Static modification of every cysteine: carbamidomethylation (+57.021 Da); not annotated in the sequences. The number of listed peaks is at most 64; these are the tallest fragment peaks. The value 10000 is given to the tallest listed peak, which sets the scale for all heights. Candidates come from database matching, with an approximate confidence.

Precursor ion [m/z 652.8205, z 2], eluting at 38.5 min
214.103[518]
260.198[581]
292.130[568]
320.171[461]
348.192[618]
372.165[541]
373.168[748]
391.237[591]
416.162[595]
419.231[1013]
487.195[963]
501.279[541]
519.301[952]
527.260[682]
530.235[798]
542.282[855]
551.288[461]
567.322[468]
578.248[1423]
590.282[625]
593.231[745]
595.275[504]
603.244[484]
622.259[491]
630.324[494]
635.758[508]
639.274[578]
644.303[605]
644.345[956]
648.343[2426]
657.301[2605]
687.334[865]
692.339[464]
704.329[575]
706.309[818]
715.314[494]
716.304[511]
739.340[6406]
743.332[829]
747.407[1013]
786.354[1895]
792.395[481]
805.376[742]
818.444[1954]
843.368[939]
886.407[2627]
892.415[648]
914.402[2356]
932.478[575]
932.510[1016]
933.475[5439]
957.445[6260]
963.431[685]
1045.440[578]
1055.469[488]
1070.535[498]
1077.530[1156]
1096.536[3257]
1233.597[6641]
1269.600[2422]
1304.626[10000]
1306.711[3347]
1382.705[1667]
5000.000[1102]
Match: AHYDAVEQMLK, almost certain
PTMs: none
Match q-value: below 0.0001
Observed mass: 1303.626 Da
Residues whose order the peaks leave open: L10-K11
Annotation: 260.198 [y2] | 391.237 [y3] | 519.301 [y4] | 648.343 [y5] | 747.407 [y6] | 818.444 [y7] | 933.475 [y8] | 1096.536 [y9] | 1233.597 [y10] | 372.165 [b3] | 487.195 [b4] | 657.301 [b6] | 786.354 [b7] | 914.402 [b8] | 1045.440 [b9] | 630.324 [y5-H2O] | 886.407 [a8] | 644.303 [prec-NH3++] | 1304.626 [prec]

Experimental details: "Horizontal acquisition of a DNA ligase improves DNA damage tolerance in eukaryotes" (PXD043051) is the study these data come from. This sample is of Adineta vaga origin. Experimental condition: material: whole animal soluble protein extract. Digestion protease: trypsin. Instrument used: timsTOF Pro.